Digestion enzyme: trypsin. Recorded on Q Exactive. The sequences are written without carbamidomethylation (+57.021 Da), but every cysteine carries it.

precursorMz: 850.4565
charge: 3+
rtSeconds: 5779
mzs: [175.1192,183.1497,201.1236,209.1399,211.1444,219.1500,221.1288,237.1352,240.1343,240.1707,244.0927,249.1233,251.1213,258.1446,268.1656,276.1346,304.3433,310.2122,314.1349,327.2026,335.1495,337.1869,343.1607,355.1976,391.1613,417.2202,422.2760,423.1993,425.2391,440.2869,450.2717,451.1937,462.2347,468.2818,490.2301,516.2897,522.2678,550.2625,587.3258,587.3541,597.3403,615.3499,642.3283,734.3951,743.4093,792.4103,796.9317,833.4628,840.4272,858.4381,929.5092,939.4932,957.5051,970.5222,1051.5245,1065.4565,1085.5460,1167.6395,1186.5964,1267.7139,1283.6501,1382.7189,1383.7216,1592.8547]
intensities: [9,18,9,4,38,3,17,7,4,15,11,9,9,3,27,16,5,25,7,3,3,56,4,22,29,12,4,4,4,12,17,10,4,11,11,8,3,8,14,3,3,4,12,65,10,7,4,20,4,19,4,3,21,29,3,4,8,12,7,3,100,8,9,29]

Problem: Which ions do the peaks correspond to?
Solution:
175.1192 → y1 +R
417.2202 → y3 +NQ
516.2897 → y4 +V
587.3258 → y5 +A
734.3951 → y6 +F
833.4628 → y7 +V
970.5222 → y8 +H
1085.5460 → y9 +D
1186.5964 → y10 +T
1283.6501 → y11 +P
642.3283 → y11(2+)
1382.7189 → y12 +V
1592.8547 → y14 +PL
796.9317 → y14(2+)
268.1656 → b3 +PGI
355.1976 → b4 +S
468.2818 → b5 +I
615.3499 → b6 +F
743.4093 → b7 +Q
858.4381 → b8 +D
957.5051 → b9 +V
1167.6395 → b11 +PL
337.1869 → b4-H2O
450.2717 → b5-H2O
597.3403 → b6-H2O
840.4272 → b8-H2O
939.4932 → b9-H2O
240.1707 → a3
327.2026 → a4
440.2869 → a5
587.3541 → a6
929.5092 → a9
183.1497 → internal PL-CO
201.1236 → internal IS
209.1399 → internal HV-CO
211.1444 → internal PL
237.1352 → internal HV
240.1343 → internal GIS-H2O
244.0927 → internal QD
258.1446 → internal GIS
276.1346 → internal FQ
310.2122 → internal VPL
314.1349 → internal PTD
343.1607 → internal QDV
391.1613 → internal FQD
425.2391 → internal DVPL
451.1937 → internal PTDH
490.2301 → internal FQDV
550.2625 → internal PTDHV
1383.7216 → y12 M+1

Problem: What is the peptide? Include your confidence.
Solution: PGISIFQDVPLVPTDHVFAVNQR
Reliability: 98%

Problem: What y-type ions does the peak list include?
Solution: y1, y3, y4, y5, y6, y7, y8, y9, y10, y11, y12 and y14.

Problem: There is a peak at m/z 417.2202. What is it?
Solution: For m/z 417.2202, the assignment is y3: the last 3 residues (NQR), charge 1+.